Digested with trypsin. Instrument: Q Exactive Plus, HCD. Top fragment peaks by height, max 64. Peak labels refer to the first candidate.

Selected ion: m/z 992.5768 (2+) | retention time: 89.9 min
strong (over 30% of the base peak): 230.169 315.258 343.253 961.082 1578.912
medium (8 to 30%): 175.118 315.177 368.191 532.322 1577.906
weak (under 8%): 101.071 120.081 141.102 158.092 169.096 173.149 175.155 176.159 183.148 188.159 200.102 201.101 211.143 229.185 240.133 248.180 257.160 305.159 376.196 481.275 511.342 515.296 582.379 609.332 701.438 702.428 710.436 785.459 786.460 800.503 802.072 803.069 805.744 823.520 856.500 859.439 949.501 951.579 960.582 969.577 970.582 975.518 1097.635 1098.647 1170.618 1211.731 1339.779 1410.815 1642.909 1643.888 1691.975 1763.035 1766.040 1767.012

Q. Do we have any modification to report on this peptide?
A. Yes. What should be reported: a TMT 6/10/11-plex tag on the N-terminus and oxidation on M10.

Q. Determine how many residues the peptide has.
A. Residues: 16.

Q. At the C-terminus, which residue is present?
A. Arginine, R.

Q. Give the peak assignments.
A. 175.118 y1 +R, 532.322 y4 +PLF, 702.428 y6 +GI, 343.253 b1 +[TMT6plex]-L, 511.342 b3 +PA, 582.379 b4 +A, 710.436 b5 +Q, 823.520 b6 +L, 951.579 b7 +Q, 158.092 y1-NH3, 305.159 y2-NH3, 515.296 y4-NH3, 785.459 y7-CH4SO, 856.500 y8-CH4SO, 1097.635 y10-CH4SO, 1577.906 y15-CH4SO, 315.258 a1, 960.582 prec-CH4SO^2, 240.133 int PAA, 368.191 int PAAQ, 481.275 int PAAQL, 609.332 int PAAQLQ, 101.071 Imm-Q, 120.081 Imm-F, 230.169 intact tag, 1098.647 y10-CH4SO iso1

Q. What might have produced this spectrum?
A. [TMT6plex]-LPAAQLQIAM[Oxidation]GIPLFR 0.99

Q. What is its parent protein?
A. Acetyl-CoA carboxylase 1 (Acaca, Q5SWU9), residues 456 to 471.

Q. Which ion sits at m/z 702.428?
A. You are looking at y6 at m/z 702.428, which corresponds to the last 6 residues (GIPLFR), charge 1+.

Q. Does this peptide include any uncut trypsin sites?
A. Missed sites: 0.

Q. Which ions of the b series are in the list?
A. b1, b3, b4, b5, b6 and b7.